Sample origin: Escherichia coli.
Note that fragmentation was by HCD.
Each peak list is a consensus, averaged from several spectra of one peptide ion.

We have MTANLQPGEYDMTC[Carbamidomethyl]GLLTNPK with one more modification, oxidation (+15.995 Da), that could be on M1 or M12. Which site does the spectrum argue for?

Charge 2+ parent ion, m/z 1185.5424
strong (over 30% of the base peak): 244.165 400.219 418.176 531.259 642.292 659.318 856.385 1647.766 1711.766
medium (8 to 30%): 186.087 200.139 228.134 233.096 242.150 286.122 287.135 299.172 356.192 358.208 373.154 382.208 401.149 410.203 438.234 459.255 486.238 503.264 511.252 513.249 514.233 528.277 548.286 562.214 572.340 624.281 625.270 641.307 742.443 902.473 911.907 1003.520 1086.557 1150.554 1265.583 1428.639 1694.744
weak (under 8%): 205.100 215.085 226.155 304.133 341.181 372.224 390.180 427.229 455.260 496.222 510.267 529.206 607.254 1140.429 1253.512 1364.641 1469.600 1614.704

The fragment evidence, b4 at 418.176, b5 at 531.259 and y15 at 1711.766, agrees with M12 but not with M1. The location is M12: MTANLQPGEYDM[Oxidation]TC[Carbamidomethyl]GLLTNPK.

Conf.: 0.99
Fragment assignments:
186.087	AN internal
200.139	NL-CO internal
205.100	a2
215.085	b2-H2O
226.155	y2-H2O
228.134	NL internal
233.096	b2
242.150	LQ internal
244.165	y2
286.122	b3-H2O
287.135	TAN internal
299.172	ANL internal
304.133	b3
341.181	y3-NH3
356.192	NLQ internal
358.208	y3
390.180	a4
400.219	TANL internal
401.149	b4-NH3
418.176	b4
427.229	ANLQ internal
459.255	y4
503.264	a5
513.249	b5-H2O
514.233	b5-NH3
531.259	b5
562.214	PGEYD internal
572.340	y5
641.307	b6-H2O
642.292	b6-NH3
659.318	b6
742.443	y7
856.385	y15²⁺
902.473	y8
911.907	y16-NH3²⁺
1003.520	y9
1086.557	y10-CH4SO
1150.554	y10
1265.583	y11
1364.641	y12-CH4SO
1428.639	y12
1614.704	y14
1647.766	y15-CH4SO
1694.744	y15-NH3
1711.766	y15